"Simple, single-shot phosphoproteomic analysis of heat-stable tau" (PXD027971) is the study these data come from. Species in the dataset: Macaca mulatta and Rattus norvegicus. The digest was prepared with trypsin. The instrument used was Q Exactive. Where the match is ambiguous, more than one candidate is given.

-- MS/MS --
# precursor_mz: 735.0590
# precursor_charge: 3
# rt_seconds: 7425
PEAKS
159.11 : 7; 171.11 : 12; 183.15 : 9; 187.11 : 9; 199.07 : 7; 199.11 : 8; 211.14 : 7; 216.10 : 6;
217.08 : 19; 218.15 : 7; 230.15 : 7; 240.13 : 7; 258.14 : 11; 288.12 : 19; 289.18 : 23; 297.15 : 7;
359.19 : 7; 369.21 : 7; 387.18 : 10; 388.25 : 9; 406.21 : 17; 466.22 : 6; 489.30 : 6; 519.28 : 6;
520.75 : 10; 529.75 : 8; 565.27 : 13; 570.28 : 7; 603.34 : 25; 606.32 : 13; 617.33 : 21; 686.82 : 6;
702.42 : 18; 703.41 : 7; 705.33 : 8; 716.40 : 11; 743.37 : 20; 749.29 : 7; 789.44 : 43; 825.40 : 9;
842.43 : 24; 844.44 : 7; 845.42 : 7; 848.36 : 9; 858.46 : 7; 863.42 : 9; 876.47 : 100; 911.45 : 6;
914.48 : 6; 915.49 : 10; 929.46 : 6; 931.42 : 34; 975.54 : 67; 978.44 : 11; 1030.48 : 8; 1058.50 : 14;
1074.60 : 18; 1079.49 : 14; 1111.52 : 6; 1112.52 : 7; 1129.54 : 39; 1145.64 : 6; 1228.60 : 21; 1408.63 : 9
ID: TKEQANAVSEAVVSSVNTVAAK 99%
Chemical formula: C92H159N27O35; Precursor error: +2.7 ppm; Share of listed intensity explained: 68%; Backbone bonds with an ion: 15 of 21
Fragment assignments: {"internal VS-CO": 159.11, "internal AV": 171.11, "internal VS": 187.11, "internal SE-H2O": 199.07, "internal NT": 216.10, "internal SE": 217.08, "y2": 218.15, "b2": 230.15, "internal KE-H2O": 240.13, "internal KE": 258.14, "internal SEA": 288.12, "y3": 289.18, "b3": 359.19, "internal AVSE": 387.18, "y4": 388.25, "y5": 489.30, "b10-H2O^2": 520.75, "b10^2": 529.75, "b11^2": 565.27, "y6": 603.34, "b7": 743.37, "y8": 789.44, "b8-NH3": 825.40, "b8": 842.43, "y9-H2O": 858.46, "y9": 876.47, "b9-H2O": 911.45, "b9": 929.46, "y10": 975.54, "b10": 1058.50, "y11": 1074.60, "b11-H2O": 1111.52, "b11-H2O isotope": 1112.52, "b11": 1129.54, "y12": 1145.64, "b12": 1228.60}